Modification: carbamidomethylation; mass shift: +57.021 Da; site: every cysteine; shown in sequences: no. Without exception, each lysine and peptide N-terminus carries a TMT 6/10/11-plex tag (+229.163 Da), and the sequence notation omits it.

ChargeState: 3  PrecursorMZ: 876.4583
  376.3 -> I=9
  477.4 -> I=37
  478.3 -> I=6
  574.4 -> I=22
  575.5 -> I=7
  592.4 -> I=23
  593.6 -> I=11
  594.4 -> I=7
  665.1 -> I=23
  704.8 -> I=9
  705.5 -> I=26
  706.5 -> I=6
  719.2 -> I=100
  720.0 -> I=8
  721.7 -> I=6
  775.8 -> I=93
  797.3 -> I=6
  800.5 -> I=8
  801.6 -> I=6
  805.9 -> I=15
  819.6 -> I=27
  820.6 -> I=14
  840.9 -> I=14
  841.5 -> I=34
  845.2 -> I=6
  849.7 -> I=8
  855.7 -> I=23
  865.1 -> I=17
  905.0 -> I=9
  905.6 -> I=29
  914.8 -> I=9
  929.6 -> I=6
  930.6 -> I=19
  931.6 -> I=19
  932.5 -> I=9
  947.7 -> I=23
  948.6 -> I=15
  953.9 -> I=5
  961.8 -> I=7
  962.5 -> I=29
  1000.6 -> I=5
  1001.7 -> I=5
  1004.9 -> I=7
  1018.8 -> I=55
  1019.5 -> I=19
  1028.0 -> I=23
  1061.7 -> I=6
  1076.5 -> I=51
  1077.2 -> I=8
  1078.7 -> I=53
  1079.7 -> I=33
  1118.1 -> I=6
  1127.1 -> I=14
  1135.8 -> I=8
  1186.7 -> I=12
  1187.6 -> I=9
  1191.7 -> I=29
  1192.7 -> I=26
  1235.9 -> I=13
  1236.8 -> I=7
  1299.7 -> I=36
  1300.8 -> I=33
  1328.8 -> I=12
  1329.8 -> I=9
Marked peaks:
- 376.3: y1
- 477.4: y2
- 592.4: y3
- 705.5: y4
- 819.6: y5
- 947.7: y6
- 1078.7: y7
- 1191.7: y8
- 1328.8: y9
- 665.1: y9^2
- 721.7: y10^2
- 805.9: y12^2
- 914.8: y14^2
- 1028.0: y16^2
- 574.4: b3
- 800.5: b5
- 931.6: b6
- 1186.7: b9
- 1299.7: b10
- 719.2: b11^2
- 775.8: b12^2
- 840.9: b13^2
- 905.0: b14^2
- 1018.8: b16^2
- 1076.5: b17^2
- 929.6: y6-H2O
- 930.6: y6-NH3
- 1061.7: y7-NH3
- 1000.6: b7-H2O
- 478.3: y2 iso1
- 593.6: y3 iso1
- 706.5: y4 iso1
- 820.6: y5 iso1
- 932.5: b6 iso1
- 948.6: y6 iso1
- 1079.7: y7 iso1
- 1187.6: b9 iso1
- 1192.7: y8 iso1
- 1300.8: b10 iso1
- 1329.8: y9 iso1
Candidate: ESQPEMSPALHLMQNLDTK (near certain)
Elemental formula: C107[13C]8H189N27[15N]2O36S2
Monoisotopic mass: 2626.3501 Da
Matched intensity: 77%
Cleavages seen: 14 of 18
Organism: Homo sapiens
Precursor neutral mass: 2626.353 Da
Order taken from the database: E1-Q3, P4-E5, P8-A9

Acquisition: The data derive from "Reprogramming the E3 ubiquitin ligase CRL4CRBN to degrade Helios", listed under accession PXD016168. The biological material was derived from Homo sapiens. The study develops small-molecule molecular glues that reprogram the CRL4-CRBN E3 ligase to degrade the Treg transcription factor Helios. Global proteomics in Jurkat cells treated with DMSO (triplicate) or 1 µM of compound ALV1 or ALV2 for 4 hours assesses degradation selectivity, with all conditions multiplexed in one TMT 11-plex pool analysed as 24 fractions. Recorded for this sample: run type: fraction series; strain: Jurkat; material: cells; health: T-cell acute lymphoblastic leukemia cell line; time: 4 hours; tmt channels: vehicle (DMSO) x3, ALV1 1 µM, ALV2 1 µM; fraction: 20. enzyme=trypsin. Data were collected with CID fragmentation on Orbitrap Fusion Lumos. Low-resolution MS/MS; allow 0.5 m/z on fragment masses.